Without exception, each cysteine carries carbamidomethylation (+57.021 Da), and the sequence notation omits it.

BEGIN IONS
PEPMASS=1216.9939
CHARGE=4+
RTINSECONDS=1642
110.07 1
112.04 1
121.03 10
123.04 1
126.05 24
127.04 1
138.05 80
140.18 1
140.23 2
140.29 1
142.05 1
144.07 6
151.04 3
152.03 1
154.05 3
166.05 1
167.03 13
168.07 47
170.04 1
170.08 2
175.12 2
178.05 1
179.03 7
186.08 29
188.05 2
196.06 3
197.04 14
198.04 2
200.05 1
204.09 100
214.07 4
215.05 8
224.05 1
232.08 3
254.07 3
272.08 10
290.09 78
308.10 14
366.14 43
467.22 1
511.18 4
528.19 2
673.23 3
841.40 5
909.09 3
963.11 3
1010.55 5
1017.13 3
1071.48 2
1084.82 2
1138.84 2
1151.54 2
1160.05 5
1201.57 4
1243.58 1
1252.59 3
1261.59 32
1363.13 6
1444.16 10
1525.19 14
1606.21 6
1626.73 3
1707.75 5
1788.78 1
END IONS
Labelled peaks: -
Putative peptide: no confident match

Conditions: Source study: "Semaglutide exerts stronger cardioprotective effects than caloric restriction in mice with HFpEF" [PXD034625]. The sample was sourced from Mus musculus. Sample details: material: blood plasma. The sample was digested using trypsin. The spectra were recorded with HCD fragmentation.